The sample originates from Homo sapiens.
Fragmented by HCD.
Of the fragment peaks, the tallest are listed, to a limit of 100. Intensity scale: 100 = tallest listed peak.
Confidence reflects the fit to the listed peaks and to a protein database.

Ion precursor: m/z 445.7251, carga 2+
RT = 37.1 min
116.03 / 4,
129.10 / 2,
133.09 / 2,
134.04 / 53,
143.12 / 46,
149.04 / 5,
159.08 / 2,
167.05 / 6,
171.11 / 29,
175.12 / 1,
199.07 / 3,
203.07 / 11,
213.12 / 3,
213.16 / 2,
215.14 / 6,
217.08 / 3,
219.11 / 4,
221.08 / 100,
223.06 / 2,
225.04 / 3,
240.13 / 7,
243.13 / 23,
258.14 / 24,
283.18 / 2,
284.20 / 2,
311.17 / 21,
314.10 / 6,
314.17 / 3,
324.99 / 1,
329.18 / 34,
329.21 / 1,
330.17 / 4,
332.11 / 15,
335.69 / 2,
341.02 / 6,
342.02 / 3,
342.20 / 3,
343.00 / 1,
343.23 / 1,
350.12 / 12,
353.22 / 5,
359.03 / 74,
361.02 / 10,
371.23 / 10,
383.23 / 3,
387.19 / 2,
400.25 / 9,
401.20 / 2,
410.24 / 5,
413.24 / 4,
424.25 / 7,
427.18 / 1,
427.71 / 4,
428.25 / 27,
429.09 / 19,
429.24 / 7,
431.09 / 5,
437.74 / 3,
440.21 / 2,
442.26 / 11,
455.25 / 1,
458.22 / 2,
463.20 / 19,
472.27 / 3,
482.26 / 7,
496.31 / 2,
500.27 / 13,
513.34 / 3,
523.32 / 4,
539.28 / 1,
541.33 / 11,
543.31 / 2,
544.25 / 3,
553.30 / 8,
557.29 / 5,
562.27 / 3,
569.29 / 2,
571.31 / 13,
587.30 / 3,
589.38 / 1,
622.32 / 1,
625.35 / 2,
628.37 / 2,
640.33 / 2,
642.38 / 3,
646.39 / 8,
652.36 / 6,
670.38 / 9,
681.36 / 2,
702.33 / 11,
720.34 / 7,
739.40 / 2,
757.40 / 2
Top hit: AVSAVLESD (secure)
Formula: C37H63N9O16
Theoretical neutral mass: 889.4393 Da
Precursor mass error: -4.1 ppm
Share of listed intensity explained: 66%
Bond coverage: 7 of 8
From protein: 4'-phosphopantetheine phosphatase (PANK4, Q9NVE7)
Position in protein: 573-581
Neutral mass: 889.436 Da
Assignments:
116.03 y1-H2O
134.04 y1
143.12 a2
159.08 internal SA
171.11 b2
199.07 internal ES-H2O
203.07 y2-H2O
213.16 internal VL
215.14 internal LE-CO
217.08 internal ES
221.08 y2
240.13 b3-H2O
243.13 internal LE
258.14 b3
284.20 internal AVL
311.17 b4-H2O
329.18 b4
330.17 internal LES
332.11 y3-H2O
342.20 internal VLE
350.12 y3
371.23 internal SAVL
400.25 a5
410.24 b5-H2O
413.24 internal AVLE
428.25 b5
429.24 internal VLES
463.20 y4
513.34 a6
523.32 b6-H2O
541.33 b6
544.25 y5-H2O
562.27 y5
642.38 a7
652.36 b7-H2O
670.38 b7
702.33 y7-H2O
720.34 y7
739.40 b8-H2O
757.40 b8